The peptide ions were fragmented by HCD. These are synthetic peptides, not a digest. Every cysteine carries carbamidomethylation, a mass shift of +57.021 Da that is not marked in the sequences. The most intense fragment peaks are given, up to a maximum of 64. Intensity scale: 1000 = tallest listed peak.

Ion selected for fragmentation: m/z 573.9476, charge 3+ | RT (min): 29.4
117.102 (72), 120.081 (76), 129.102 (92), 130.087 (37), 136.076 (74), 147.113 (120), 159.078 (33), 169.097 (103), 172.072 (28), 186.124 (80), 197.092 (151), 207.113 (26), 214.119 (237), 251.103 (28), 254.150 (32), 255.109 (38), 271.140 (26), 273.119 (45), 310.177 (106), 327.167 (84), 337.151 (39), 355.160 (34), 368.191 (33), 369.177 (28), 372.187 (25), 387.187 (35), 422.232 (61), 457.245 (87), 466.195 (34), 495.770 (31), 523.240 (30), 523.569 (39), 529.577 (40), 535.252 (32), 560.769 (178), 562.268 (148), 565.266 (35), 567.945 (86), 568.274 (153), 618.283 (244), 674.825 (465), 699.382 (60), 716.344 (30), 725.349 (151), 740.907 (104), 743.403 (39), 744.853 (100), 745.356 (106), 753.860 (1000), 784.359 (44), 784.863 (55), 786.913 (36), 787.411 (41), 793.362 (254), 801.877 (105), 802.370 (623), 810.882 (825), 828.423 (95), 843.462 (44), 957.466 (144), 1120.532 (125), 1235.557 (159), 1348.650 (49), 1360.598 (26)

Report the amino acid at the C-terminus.
K = lysine.

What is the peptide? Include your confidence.
- VNGTLDYEENKFYK [0.99]

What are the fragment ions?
{"120.08": "immonium F", "129.10": "y1-H2O", "130.09": "y1-NH3", "136.08": "immonium Y", "147.11": "y1", "159.08": "internal GT", "172.07": "internal NG", "186.12": "a2", "197.09": "b2-NH3", "214.12": "b2", "255.11": "internal NGT-H2O", "271.14": "b3", "273.12": "internal NGT", "310.18": "y2", "355.16": "b4-NH3", "372.19": "b4", "387.19": "internal GTLD", "457.25": "y3", "560.77": "y8^2", "567.95": "precursor-H2O^3", "568.27": "precursor-NH3^3", "618.28": "y9^2", "674.83": "y10^2", "699.38": "y5", "716.34": "y11-H2O^2", "725.35": "y11^2", "744.85": "y12-H2O^2", "745.36": "b7-H2O", "753.86": "y12^2", "801.88": "y13-H2O^2", "802.37": "y13-NH3^2", "810.88": "y13^2", "828.42": "y6", "957.47": "y7", "1120.53": "y8", "1235.56": "y9", "1348.65": "y10"}

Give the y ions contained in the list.
y1, y2, y3, y5, y6, y7, y8, y9, y10, y11, y12 and y13.